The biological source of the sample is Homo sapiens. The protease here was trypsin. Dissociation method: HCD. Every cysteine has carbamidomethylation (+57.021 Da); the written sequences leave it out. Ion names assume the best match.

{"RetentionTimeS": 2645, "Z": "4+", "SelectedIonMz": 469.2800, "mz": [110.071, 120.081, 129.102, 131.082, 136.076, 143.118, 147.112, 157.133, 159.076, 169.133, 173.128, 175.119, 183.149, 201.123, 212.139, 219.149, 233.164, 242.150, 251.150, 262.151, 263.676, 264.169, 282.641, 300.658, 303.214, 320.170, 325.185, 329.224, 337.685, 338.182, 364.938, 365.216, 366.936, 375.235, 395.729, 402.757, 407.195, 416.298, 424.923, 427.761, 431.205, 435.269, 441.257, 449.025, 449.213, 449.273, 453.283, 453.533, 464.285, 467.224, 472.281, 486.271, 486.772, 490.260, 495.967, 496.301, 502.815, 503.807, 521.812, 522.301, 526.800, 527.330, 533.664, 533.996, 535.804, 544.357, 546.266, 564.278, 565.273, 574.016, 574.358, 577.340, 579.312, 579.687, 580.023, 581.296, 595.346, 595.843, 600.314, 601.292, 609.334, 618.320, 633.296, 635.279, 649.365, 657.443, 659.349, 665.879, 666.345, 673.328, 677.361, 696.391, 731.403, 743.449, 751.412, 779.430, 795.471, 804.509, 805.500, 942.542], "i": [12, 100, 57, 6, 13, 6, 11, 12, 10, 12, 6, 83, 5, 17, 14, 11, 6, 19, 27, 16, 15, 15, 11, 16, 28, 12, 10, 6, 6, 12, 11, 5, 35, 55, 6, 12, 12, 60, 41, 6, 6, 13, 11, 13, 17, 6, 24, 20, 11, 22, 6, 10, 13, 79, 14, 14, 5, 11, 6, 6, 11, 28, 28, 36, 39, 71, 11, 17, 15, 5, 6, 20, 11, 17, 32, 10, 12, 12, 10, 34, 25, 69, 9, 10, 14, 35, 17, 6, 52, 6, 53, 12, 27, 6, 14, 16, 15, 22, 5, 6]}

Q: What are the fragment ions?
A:
imm F	120.08
y1	175.12
b2-CH4SO	212.14
y4-NH3^2	264.17
y2	303.21
y5^2	329.22
b5^2	337.69
y6^2	402.76
y3	416.30
p-CH4SO^4	453.28
p-CH4SO^4 13C	453.53
b8^2	486.27
y12^3	495.97
y12^3 13C	496.30
y8^2	502.82
b9-H2O^2	526.80
y4-NH3	527.33
y13^3	533.66
y13^3 13C	534.00
b9^2	535.80
y4	544.36
b10^2	609.33
y5	657.44
b11^2	665.88
y12^2	743.45
y6	804.51

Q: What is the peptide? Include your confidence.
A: M[Oxidation]KIERPVTVFLQLKR (very strong, 99%)

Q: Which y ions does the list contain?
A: y1, y2, y3, y4, y5, y6, y8, y12 and y13.